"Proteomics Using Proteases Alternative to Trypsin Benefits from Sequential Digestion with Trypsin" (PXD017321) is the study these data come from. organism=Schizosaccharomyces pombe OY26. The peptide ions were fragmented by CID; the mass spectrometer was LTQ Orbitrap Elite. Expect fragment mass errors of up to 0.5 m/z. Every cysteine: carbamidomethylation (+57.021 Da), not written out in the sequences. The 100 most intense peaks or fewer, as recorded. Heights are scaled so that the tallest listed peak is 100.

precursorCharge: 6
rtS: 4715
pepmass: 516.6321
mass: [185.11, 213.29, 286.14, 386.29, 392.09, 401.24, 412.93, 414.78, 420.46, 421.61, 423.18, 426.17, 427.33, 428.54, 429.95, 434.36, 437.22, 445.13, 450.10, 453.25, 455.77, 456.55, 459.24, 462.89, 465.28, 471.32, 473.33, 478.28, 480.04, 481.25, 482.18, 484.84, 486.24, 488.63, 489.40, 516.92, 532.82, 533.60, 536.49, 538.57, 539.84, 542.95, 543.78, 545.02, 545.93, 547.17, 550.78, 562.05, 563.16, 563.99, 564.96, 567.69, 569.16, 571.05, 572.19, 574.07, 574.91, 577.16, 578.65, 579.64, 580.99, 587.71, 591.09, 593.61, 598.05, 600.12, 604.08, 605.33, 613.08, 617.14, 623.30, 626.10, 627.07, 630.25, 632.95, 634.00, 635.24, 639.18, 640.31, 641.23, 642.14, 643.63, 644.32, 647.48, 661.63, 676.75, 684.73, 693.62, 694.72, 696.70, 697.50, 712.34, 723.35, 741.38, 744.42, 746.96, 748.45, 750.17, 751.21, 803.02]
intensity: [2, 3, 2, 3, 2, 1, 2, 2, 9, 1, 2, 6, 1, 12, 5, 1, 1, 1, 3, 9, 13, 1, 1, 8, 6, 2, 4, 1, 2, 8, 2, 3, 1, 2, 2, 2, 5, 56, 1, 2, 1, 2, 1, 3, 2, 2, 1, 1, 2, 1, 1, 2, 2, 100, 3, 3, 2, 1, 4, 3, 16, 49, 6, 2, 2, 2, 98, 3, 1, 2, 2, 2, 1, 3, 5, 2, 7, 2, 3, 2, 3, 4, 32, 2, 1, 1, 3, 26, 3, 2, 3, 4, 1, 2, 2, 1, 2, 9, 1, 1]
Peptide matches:
* DSKVDKASVNEIVLVGGSTRIPRVQKLVS - almost certain
Mods: none
Elemental formula: C134H236N40O43
Calculated mass: 3093.7510 Da
Precursor error: -0.7 ppm
Cleavages seen: 4 of 28
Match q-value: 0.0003
Protein match: Probable heat shock protein ssa2 (ssa2, O59855)
Protein positions: 321-349
Taxon: Schizosaccharomyces pombe
Observed mass: 3093.749 Da
Residues the ladder does not order: D1-E11, L14-V15, G16-S29
Explained peaks:
533.60 b15^3
571.05 y16^3
587.71 b11^2
604.08 y17^3
644.32 b12^2
693.62 b13^2